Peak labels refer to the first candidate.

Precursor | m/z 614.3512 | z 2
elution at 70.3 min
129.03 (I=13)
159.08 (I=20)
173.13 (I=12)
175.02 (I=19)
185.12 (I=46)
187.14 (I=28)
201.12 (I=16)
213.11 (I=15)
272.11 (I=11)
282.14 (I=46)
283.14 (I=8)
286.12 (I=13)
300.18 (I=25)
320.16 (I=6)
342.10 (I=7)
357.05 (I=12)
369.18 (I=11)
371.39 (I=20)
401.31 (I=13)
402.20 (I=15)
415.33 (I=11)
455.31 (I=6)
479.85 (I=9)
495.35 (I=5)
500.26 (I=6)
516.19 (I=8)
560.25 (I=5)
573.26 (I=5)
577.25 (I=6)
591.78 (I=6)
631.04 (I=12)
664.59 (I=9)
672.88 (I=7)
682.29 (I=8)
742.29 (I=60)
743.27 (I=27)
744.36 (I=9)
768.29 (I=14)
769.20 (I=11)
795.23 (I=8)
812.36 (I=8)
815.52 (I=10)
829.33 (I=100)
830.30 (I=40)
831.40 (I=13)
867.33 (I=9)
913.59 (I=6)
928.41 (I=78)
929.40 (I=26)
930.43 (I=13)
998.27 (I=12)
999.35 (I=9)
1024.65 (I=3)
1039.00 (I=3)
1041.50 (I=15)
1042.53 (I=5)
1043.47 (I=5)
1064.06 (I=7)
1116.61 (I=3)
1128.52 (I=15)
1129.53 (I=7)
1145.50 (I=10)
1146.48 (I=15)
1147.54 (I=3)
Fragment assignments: 175.02 (y1), 401.31 (y3), 516.19 (y4), 742.29 (y6), 829.33 (y7), 415.33 (y7^2), 928.41 (y8), 1041.50 (y9), 1128.52 (y10), 187.14 (b2), 300.18 (b3), 812.36 (y7-NH3), 282.14 (b3-H2O), 159.08 (a2), 272.11 (a3), 743.27 (y6 iso1), 830.30 (y7 iso1), 929.40 (y8 iso1), 1042.53 (y9 iso1), 1129.53 (y10 iso1)
Potential peptides:
#1 VSIVSPEDILR 0.99
PTMs: none
Chemical formula: C54H94N14O18
Explained intensity: 56%
Bond coverage: 8 of 10
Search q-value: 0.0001
Stretches of unproven order: P6-E7

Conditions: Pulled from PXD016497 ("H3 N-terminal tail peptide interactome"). Sample species: Xenopus laevis. Conditions of this sample: material: egg extract; extract: biotinylated H3.3 N-terminal tail peptide pull-down, streptavidin beads. Proteolysis was carried out with trypsin. For these measurements the instrument was Orbitrap Fusion and fragmentation was done by HCD. Low-resolution MS/MS; allow 0.5 m/z on fragment masses.